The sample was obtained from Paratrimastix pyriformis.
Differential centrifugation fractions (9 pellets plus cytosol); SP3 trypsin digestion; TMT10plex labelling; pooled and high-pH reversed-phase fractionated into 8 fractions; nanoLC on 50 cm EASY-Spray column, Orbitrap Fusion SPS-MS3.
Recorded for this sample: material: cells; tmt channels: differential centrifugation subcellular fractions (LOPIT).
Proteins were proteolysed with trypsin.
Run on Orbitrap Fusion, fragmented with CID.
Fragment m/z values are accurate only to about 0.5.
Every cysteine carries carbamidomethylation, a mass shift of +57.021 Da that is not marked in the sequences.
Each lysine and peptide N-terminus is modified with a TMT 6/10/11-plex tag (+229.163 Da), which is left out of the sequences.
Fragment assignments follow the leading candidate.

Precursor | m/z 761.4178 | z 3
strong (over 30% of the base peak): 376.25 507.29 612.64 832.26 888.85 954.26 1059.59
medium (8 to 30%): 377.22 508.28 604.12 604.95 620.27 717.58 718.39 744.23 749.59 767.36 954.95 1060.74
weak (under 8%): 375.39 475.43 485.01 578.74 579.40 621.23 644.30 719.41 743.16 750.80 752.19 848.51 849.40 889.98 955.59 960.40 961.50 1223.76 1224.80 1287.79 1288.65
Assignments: 375.39 (y4 2+); 376.25 (y1); 377.22 (y1 isotope); 507.29 (y2); 508.28 (y2 isotope); 578.74 (b9 2+); 612.64 (y8 2+); 620.27 (y3); 621.23 (y3 isotope); 644.30 (b10 2+); 717.58 (b11 2+); 749.59 (y4); 767.36 (b12 2+); 832.26 (b13 2+); 848.51 (y5); 888.85 (b14 2+); 954.26 (b15 2+); 960.40 (b7); 961.50 (y15-H2O 2+); 1059.59 (b8); 1060.74 (b8 isotope); 1223.76 (y8); 1224.80 (y8 isotope); 1287.79 (b10); 1288.65 (b10 isotope)
Peptide call: IVVN(deam)SGCVPMFVELMK
Match probability: 0.90
Calculated mass: 2281.2290 Da; Error: +1.1 ppm; Matched intensity: 82%; Bond coverage: 9 of 15; From protein: Importin subunit alpha (PAPYR_148, A0ABQ8UV00); Taxon: Paratrimastix pyriformis; Residues whose order the peaks leave open: I1-C7